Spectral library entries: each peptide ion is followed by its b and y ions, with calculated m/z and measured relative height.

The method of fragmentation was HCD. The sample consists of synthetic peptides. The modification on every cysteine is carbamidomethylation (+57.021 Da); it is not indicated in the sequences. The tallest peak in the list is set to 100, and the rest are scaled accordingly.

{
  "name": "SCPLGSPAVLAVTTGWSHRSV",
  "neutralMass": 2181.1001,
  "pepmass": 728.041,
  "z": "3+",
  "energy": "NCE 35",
  "msms": [[248.070, 74, "b2"], [498.278, 25, "y4"], [565.291, 9, "y10^2"], [585.310, 32, "y5"], [699.313, 32, "b7"], [770.350, 10, "b8"], [771.390, 28, "y6"], [828.411, 49, "y7"], [929.459, 60, "y8"], [1030.506, 100, "y9"], [1129.575, 67, "y10"], [1200.612, 100, "y11"], [1313.696, 77, "y12"], [1412.765, 9, "y13"], [1580.854, 35, "y15"]]
}

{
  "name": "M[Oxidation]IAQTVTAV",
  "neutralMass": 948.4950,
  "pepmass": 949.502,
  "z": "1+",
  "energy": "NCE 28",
  "msms": [[189.123, 2, "y2"], [261.127, 74, "b2"], [290.171, 8, "y3"], [332.164, 100, "b3"], [389.239, 4, "y4"], [460.222, 77, "b4"], [490.287, 3, "y5"], [561.270, 75, "b5"], [618.346, 12, "y6"], [660.339, 45, "b6"], [689.383, 5, "y7"], [761.386, 25, "b7"], [832.423, 18, "b8"]]
}

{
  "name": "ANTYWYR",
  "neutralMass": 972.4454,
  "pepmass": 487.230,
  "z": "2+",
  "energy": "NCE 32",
  "msms": [[175.119, 26, "y1"], [186.087, 29, "b2"], [287.135, 8, "b3"], [338.182, 28, "y2"], [344.166, 3, "y4^2"], [524.262, 100, "y3"], [687.325, 61, "y4"], [788.373, 58, "y5"], [902.416, 6, "y6"]]
}

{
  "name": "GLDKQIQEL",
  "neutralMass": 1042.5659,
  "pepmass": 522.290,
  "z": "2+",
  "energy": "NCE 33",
  "msms": [[132.102, 86, "y1"], [171.113, 42, "b2"], [261.145, 14, "y2"], [271.650, 1, "b5^2"], [286.140, 12, "b3"], [328.192, 5, "b6^2"], [389.203, 8, "y3"], [392.222, 5, "b7^2"], [414.235, 30, "b4"], [456.743, 7, "b8^2"], [502.287, 11, "y4"], [542.293, 83, "b5"], [630.346, 1, "y5"], [655.377, 100, "b6"], [758.441, 9, "y6"], [783.436, 38, "b7"], [873.468, 26, "y7"], [912.479, 18, "b8"]]
}

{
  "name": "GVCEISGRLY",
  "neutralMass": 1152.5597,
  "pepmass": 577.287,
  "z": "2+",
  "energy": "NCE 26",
  "msms": [[157.097, 12, "b2"], [182.081, 18, "y1"], [295.165, 7, "y2"], [317.128, 26, "b3"], [430.208, 10, "b8^2"], [446.170, 27, "b4"], [451.266, 4, "y3"], [486.750, 3, "b9^2"], [499.242, 89, "y8^2"], [508.288, 37, "y4"], [548.776, 4, "y9^2"], [559.254, 12, "b5"], [595.320, 100, "y5"], [646.286, 5, "b6"], [703.308, 4, "b7"], [708.404, 77, "y6"], [837.446, 51, "y7"], [859.409, 14, "b8"], [972.493, 10, "b9"], [997.477, 39, "y8"]]
}

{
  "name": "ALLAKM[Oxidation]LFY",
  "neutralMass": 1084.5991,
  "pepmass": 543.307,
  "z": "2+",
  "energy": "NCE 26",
  "msms": [[182.081, 87, "y1"], [185.128, 74, "b2"], [298.213, 26, "b3"], [322.694, 3, "b6^2"], [329.150, 48, "y2"], [369.250, 7, "b4"], [379.236, 9, "b7^2"], [442.234, 2, "y3"], [451.246, 56, "y7^2"], [452.770, 9, "b8^2"], [497.345, 3, "b5"], [507.788, 4, "y8^2"], [589.269, 3, "y4"], [644.380, 14, "b6"], [717.364, 33, "y5"], [757.464, 94, "b7"], [788.401, 76, "y6"], [901.485, 100, "y7"], [904.532, 64, "b8"], [1014.569, 2, "y8"]]
}